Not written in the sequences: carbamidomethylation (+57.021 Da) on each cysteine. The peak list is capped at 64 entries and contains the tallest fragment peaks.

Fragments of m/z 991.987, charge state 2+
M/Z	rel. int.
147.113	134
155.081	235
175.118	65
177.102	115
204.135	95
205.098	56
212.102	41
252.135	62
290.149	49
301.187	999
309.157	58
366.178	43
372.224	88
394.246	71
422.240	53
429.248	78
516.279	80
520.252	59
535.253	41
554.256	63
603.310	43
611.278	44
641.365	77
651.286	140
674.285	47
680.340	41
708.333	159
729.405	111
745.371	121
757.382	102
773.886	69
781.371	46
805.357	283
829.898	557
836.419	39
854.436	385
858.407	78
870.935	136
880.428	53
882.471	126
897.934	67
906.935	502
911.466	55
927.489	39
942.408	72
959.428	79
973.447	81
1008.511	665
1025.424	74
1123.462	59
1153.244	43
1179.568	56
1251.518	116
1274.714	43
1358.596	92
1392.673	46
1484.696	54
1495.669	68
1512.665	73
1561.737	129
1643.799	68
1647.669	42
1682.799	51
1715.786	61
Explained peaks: 301.19 [y3], 1008.51 [y12], 829.90 [y19^2], 906.94 [y21^2], 854.44 [y10], 155.08 [int. PG], 147.11 [y1], 1561.74 [y18], 757.38 [y9], 204.14 [y2], 372.22 [y4], 516.28 [y6], 429.25 [y5], 858.41 [y20^2], 394.25 [a5], 897.93 [y21-H2O^2], 252.14 [int. PGP], 520.25 [int. PGPPGN], 309.16 [int. GPPG], 1179.57 [y14], 911.47 [y11], 422.24 [b5], 1682.80 [b20], 781.37 [y18^2], 366.18 [int. PPGN], 603.31 [y7], 212.10 [int. NP], 836.42 [y10-H2O]
Candidate sequences:
  GLPGPPGNNGNPGPPGSSGAPGK (99%)
Molecular formula: C84H131N27O29
Calculated monoisotopic mass: 1981.9606 Da
Matched intensity: 63%
Cleavages seen: 16 of 22
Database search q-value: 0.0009
Organism: Canis lupus
Observed mass: 1981.959 Da
Residues whose order the peaks leave open: G1-L2, P6-N9, G10-N11, P15-G16

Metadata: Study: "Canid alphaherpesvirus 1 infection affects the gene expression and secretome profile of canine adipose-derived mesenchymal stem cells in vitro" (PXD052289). Sample origin: Canis lupus familiaris. The sample: material: secretome (conditioned medium) of adipose-derived mesenchymal stem cells; medium: DMEM low glucose. Enzyme: trypsin. The mass spectrometer was Q Exactive Plus.